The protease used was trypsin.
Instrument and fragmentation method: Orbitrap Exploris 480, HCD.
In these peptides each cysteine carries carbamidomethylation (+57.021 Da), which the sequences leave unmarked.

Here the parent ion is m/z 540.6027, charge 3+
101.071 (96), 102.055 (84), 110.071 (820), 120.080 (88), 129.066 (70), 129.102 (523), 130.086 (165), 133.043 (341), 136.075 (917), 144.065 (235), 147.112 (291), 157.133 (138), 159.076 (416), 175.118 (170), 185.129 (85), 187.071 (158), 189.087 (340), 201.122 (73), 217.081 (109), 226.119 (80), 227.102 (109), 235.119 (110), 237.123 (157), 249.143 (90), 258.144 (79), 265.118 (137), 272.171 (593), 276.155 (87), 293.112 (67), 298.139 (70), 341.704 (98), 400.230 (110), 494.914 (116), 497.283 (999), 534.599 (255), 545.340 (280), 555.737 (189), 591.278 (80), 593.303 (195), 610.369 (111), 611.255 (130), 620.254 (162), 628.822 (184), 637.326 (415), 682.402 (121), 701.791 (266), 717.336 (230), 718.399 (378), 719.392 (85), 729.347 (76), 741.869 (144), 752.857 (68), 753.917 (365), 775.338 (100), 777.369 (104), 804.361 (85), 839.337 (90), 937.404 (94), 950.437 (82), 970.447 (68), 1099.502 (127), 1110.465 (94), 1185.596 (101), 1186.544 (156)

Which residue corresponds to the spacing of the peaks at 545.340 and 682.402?
The gap amounts to 137.062; the matching residue is histidine (H) at residue mass 137.059.

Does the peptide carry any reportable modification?
No, none to report.

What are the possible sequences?
HPEAPENYHGLLSR
Confidence: 99%

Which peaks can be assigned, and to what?
136.075,Imm-Y
110.071,Imm-H
545.340,y(5)
534.599,p-H2O+++
593.303,y(10)++
628.822,y(11)++
175.118,y(1)
741.869,y(13)++
682.402,y(6)
494.914,y(13)+++
235.119,b(2)
1185.596,y(10)
775.338,b(7)
341.704,y(6)++
102.055,Imm-E
298.139,int. PEA